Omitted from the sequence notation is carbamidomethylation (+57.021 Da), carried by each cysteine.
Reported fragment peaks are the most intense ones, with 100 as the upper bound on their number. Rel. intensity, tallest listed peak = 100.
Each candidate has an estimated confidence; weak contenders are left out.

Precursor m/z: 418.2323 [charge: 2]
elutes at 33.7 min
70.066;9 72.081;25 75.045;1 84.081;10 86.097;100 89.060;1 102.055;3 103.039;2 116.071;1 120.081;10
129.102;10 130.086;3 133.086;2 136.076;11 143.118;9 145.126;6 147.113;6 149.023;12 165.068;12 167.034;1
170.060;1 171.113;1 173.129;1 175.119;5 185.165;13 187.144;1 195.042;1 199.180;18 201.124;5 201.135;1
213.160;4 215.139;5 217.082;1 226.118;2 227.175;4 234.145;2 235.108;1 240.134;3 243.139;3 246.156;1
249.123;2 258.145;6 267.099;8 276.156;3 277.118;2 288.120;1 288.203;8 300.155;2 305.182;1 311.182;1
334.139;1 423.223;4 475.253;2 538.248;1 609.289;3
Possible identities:
* LLADFEK (0.98)
Mods: none
Theoretical neutral mass: 834.4487 Da
Precursor mass error: +1.6 ppm
Matched intensity: 53%
Backbone bonds with an ion: 5 of 6
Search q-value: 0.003
From protein: ABC transporter domain-containing protein (LOC112278821, A0A2K1L300)
Precursor neutral mass: 834.450 Da
Interpreted peaks: {"immonium L/I": 86.097, "a2": 199.180, "y1-H2O": 129.102, "immonium K-NH3": 84.081, "immonium F": 120.081, "y2-H2O": 258.145, "y1": 147.113, "b2": 227.175, "y3": 423.223, "immonium E": 102.055, "y1-NH3": 130.086, "y2": 276.156, "y5": 609.289, "FE internal": 277.118, "FE-CO internal": 249.123, "LAD internal": 300.155, "ADF internal": 334.139, "y4": 538.248}

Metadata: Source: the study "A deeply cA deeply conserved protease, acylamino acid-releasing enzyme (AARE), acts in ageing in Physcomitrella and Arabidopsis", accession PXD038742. Sample details: organism: Physcomitrella patens. Protease for the digest: trypsin. MS used: Q Exactive.